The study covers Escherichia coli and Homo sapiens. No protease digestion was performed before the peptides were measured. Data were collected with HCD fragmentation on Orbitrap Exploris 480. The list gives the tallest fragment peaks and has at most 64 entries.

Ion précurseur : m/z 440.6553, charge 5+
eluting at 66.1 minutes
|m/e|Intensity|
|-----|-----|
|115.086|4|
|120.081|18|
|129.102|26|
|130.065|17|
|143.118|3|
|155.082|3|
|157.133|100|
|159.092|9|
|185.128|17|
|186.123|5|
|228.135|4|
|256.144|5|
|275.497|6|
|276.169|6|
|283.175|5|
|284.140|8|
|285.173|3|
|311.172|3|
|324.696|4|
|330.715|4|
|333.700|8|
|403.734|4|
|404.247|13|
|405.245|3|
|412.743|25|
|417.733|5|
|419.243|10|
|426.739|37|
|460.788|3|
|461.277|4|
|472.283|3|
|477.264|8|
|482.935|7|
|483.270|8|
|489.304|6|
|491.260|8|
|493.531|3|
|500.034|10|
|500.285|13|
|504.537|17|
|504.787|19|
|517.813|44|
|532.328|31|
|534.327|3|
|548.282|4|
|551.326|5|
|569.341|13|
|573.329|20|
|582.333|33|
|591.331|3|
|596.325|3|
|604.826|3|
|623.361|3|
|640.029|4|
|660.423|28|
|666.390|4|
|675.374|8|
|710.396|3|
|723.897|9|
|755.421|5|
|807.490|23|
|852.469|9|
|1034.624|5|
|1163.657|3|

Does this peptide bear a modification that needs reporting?
Negative.

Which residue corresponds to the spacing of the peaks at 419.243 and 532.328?
Spacing 113.085 -> leucine or isoleucine (L/I), residue mass 113.084.

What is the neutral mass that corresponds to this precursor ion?
Neutral mass = 5 × (m/z − 1.00728) = 2198.240 Da.

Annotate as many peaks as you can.
120.081 → imm(F)
155.082 → internal PG
157.133 → a2
159.092 → imm(W)
185.128 → b2
186.123 → internal GK
228.135 → internal GGL
256.144 → internal PW-CO
276.169 → internal FK
283.175 → internal PGK
284.140 → internal PW
330.715 → y5++
404.247 → y6++
419.243 → y3
460.788 → y7++
482.935 → y12+++
483.270 → y12+++ iso1
489.304 → y8++
517.813 → y9++
532.328 → y4
569.341 → internal PGKKGT
573.329 → y10-H2O++
582.333 → y10++
640.029 → y17+++
660.423 → y5
675.374 → y11++
723.897 → y12++
807.490 → y6
1034.624 → y9
1163.657 → y10

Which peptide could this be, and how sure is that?
  AIPGKKGTPWEGGLFKLRML (confidence 99%)

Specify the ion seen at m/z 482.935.
The ion observed at m/z 482.935 is y12+++. It represents the last 12 residues (PWEGGLFKLRML), charge 3+.